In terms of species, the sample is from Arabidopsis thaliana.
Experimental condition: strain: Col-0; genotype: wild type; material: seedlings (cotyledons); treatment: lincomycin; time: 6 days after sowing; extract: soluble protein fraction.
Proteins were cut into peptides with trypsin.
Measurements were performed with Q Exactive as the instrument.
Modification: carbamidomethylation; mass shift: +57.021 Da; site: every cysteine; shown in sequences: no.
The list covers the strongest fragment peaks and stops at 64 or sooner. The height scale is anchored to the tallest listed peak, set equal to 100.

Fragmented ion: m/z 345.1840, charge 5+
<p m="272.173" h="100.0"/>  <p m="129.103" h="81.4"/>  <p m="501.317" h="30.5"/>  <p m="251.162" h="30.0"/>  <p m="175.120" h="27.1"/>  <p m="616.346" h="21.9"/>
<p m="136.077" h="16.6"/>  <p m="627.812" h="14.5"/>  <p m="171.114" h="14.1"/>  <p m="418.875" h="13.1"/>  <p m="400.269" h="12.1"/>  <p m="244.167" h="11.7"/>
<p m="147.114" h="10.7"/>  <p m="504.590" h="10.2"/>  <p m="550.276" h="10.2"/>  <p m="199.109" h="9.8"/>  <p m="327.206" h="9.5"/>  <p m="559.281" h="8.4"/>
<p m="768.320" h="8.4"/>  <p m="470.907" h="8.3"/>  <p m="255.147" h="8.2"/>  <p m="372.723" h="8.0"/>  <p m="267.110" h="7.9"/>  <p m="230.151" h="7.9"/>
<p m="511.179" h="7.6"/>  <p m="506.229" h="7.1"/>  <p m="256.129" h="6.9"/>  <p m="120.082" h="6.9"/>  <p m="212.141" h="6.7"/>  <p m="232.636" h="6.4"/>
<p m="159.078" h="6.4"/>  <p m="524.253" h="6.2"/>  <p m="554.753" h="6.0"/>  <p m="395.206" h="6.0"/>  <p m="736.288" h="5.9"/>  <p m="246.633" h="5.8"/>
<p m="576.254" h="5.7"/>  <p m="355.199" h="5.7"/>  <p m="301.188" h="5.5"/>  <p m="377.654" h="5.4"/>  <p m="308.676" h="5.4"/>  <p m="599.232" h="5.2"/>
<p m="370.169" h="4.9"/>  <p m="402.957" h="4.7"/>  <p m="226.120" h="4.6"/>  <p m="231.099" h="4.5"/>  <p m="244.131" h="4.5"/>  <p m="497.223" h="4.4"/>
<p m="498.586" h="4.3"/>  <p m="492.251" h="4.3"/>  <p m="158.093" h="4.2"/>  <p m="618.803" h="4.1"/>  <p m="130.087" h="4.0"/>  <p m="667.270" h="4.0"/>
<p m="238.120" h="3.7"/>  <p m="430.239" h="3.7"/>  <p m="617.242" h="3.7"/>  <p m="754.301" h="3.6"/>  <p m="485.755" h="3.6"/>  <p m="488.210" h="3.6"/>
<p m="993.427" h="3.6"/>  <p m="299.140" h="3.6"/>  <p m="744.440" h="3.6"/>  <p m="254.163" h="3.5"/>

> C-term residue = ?
Arginine, R.

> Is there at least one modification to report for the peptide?
No, nothing to report.

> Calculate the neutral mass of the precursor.
Take the m/z, subtract 1.00728, multiply what remains by 5, and you get 1720.884 Da.

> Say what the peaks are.
158.093: y1-NH3
159.078: int. TG
171.114: int. PT-CO
175.120: y1
199.109: int. PT
212.141: int. TK-H2O
230.151: int. TK
238.120: int. PTG-H2O
244.131: int. DK
251.162: y4 2+
254.163: y2-H2O
255.147: y2-NH3
256.129: int. PTG
267.110: int. HE
272.173: y2
308.676: y5 2+
327.206: int. TKP
355.199: int. PTGV
372.723: y6 2+
395.206: int. TGVH
400.269: y3
418.875: y10 3+
430.239: y7 2+
470.907: y12 3+
485.755: y8-H2O 2+
501.317: y4
504.590: y13 3+
511.179: int. HEED
550.276: y9-H2O 2+
559.281: y9 2+
616.346: y5
618.803: y10-H2O 2+
627.812: y10 2+
744.440: y6

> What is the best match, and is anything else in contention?
* IPTGVHEEDKDTKPR: 0.99

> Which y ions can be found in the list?
y1, y2, y3, y4, y5, y6, y7, y9, y10, y12 and y13.

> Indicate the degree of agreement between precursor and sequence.
Taking 345.1822 as the calculated m/z, the error equals +5.3 ppm.